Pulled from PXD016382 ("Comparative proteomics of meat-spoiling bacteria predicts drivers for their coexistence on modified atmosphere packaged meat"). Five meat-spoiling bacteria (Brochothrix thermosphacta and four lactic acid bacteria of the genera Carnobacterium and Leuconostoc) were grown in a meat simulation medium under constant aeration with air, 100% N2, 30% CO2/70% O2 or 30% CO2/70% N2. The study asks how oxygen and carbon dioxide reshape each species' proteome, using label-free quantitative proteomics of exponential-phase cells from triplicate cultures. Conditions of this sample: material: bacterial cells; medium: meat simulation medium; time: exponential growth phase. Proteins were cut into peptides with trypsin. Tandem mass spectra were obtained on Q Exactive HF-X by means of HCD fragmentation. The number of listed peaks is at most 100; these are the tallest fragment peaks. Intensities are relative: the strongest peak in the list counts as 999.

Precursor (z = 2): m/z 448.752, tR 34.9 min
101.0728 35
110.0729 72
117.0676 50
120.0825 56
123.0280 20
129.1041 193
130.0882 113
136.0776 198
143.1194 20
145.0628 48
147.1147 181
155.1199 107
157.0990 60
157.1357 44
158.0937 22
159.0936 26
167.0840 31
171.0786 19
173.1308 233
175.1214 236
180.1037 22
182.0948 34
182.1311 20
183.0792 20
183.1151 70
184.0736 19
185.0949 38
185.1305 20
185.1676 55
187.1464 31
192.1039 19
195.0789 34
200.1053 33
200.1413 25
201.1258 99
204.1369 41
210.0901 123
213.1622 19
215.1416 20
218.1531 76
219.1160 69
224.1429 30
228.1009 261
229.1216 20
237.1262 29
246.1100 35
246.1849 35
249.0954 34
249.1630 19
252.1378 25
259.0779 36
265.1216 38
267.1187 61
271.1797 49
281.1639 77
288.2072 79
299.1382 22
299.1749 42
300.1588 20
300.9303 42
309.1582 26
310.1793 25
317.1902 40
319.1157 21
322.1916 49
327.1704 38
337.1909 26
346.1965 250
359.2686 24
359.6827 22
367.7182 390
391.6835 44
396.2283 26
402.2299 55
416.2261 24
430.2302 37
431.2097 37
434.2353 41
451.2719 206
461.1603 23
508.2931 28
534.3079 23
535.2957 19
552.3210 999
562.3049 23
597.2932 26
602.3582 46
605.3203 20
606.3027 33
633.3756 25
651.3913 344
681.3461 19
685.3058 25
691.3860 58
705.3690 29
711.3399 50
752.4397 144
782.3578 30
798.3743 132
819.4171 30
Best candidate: GSTVTYLR
ID confidence: 99%
Formula: C39H65N11O13
Calculated mass: 895.4763 Da
Matched intensity: 52%
Bond coverage: 6 of 7
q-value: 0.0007
Measured neutral mass: 895.489 Da
Annotated peaks:
ion	m/z
y1	175.12
y2	288.21
y3	451.27
y4	552.32
y5	651.39
y6	752.44
b2	145.06
b3	246.11
y1-NH3	158.09
y2-NH3	271.18
y4-H2O	534.31
y4-NH3	535.30
y5-H2O	633.38
y5-H2O^2	317.19
y6-H2O^2	367.72
b3-H2O	228.10
b4-H2O	327.17
a2	117.07
internal-TV-CO	173.13
internal-TV-H2O	183.12
internal-TV	201.13
internal-TY-CO	237.13
internal-TY	265.12
Y immonium	136.08